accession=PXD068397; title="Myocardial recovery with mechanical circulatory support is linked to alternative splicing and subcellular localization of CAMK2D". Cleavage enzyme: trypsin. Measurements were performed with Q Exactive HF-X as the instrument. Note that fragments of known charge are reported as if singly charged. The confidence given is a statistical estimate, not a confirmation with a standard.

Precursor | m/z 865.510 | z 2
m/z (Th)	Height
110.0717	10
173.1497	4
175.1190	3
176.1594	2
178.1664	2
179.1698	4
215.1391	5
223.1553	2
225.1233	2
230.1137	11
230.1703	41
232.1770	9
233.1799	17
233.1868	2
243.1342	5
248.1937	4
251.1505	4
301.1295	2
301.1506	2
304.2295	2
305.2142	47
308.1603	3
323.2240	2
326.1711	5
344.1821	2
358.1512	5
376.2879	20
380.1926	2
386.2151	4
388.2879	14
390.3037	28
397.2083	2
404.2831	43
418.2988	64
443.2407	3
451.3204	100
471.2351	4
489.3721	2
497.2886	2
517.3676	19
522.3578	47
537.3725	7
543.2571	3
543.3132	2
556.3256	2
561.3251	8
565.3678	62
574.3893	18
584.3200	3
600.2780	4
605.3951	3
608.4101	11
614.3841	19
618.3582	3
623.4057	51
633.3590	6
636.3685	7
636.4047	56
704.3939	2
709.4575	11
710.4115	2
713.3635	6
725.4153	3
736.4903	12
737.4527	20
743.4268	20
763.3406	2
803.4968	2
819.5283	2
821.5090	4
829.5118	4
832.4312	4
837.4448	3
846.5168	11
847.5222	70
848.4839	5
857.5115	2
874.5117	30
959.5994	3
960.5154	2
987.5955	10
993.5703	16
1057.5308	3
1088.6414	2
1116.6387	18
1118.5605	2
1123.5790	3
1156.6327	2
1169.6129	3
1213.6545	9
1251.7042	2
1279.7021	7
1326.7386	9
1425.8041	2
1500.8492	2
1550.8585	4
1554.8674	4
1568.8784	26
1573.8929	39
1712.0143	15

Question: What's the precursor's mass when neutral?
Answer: M = (m/z − 1.00728) × 2 = 1729.005 Da.

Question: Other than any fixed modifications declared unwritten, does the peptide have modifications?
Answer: Yes. To be listed: a TMTpro tag on the N-terminus and a TMTpro tag on K9.

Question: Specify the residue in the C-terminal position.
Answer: That is lysine (K).

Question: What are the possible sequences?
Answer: [TMTpro]-VIGYHLEYK[TMTpro] - 99%

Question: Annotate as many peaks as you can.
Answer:
- y(1), 451.3204
- y(2), 614.3841
- y(3), 743.4268
- y(5), 993.5703
- y(5)^2, 497.2886
- y(6), 1156.6327
- y(7), 1213.6545
- y(8), 1326.7386
- b(1), 404.2831
- b(2), 517.3676
- b(3), 574.3893
- b(4), 737.4527
- b(5), 874.5117
- b(6), 987.5955
- b(7), 1116.6387
- b(8), 1279.7021
- y(3)-H2O, 725.4153
- a(1), 376.2879
- a(2), 489.3721
- a(4), 709.4575
- a(5), 846.5168
- a(6), 959.5994
- a(7), 1088.6414
- a(8), 1251.7042
- GYH internal, 358.1512
- HLE internal, 380.1926
- IGYH internal, 471.2351
- YHLE internal, 543.2571
- immonium H, 110.0717
- intact tag, 305.2142

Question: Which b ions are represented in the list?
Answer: b1, b2, b3, b4, b5, b6, b7 and b8.

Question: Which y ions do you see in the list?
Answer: y1, y2, y3, y5, y6, y7 and y8.